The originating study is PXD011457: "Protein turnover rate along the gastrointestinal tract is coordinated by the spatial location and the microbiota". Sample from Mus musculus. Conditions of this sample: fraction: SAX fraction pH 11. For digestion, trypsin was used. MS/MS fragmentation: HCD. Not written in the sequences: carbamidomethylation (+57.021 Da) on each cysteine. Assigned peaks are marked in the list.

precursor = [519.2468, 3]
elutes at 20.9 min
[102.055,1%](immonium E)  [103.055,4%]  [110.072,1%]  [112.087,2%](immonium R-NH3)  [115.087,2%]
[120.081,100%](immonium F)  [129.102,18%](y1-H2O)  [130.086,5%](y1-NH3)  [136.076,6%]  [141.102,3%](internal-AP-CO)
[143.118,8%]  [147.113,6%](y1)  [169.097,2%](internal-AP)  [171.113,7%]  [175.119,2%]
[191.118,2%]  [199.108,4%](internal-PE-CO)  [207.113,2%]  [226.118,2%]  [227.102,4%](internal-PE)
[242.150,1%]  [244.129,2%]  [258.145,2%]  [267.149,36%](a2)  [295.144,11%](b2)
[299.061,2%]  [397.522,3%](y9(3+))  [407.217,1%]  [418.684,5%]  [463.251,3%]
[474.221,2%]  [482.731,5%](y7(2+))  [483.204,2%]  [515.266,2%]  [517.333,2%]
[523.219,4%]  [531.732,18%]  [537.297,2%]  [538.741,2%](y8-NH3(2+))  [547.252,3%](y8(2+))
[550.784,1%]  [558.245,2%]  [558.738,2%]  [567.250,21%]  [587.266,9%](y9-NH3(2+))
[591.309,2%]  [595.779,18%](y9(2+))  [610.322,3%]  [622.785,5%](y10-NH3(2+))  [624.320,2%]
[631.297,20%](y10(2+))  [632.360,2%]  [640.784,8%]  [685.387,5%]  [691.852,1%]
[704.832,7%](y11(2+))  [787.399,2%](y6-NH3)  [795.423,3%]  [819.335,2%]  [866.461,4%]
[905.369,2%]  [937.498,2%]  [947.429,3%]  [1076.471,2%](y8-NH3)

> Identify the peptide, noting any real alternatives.
- FFAPECGRCQRK 0.99
Probably mixed in: VAAYDKLEK/2 at m/z 518.79, with b2 171.113, b3 242.150, y4 517.333, y5 632.360, y6 795.423, y7 866.461, y8 937.498